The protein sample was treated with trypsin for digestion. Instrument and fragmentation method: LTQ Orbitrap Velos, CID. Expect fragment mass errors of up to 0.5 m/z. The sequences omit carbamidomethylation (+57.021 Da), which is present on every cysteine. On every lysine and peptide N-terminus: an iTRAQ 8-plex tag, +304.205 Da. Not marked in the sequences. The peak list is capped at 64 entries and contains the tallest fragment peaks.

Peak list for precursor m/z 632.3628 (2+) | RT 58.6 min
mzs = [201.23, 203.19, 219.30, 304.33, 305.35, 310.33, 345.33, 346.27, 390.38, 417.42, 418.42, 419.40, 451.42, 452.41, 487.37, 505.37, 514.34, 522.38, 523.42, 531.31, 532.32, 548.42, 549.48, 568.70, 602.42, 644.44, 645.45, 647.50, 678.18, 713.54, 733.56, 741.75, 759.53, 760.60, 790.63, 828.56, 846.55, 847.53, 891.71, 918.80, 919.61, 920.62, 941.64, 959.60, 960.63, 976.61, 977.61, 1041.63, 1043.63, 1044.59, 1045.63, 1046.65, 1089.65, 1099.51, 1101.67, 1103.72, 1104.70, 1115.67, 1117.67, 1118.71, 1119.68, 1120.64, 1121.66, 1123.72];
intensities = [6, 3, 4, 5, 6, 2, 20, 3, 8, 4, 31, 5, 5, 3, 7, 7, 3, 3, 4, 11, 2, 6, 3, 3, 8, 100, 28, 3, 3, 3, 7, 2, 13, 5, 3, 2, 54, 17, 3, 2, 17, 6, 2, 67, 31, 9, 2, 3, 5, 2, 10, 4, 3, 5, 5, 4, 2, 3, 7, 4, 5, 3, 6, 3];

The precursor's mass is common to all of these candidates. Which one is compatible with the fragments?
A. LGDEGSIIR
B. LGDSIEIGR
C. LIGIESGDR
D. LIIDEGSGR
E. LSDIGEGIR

E
b and y ions with a match: 4 for A, 6 for B, 5 for C, 9 for D and 12 for E.

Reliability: 99%
Fragment annotation:
y3 345.33
a1 390.38
b1 418.42
b1+i 419.40
b2-H2O 487.37
b2 505.37
y5-NH3 514.34
y5 531.31
y5+i 532.32
b3-H2O 602.42
y6 644.44
y6+i 645.45
b4 733.56
y7 759.53
y7+i 760.60
b5 790.63
y8-H2O 828.56
y8 846.55
y8+i 847.53
b6 919.61
b6+i 920.62
b7 976.61
b7+i 977.61
b8 1089.65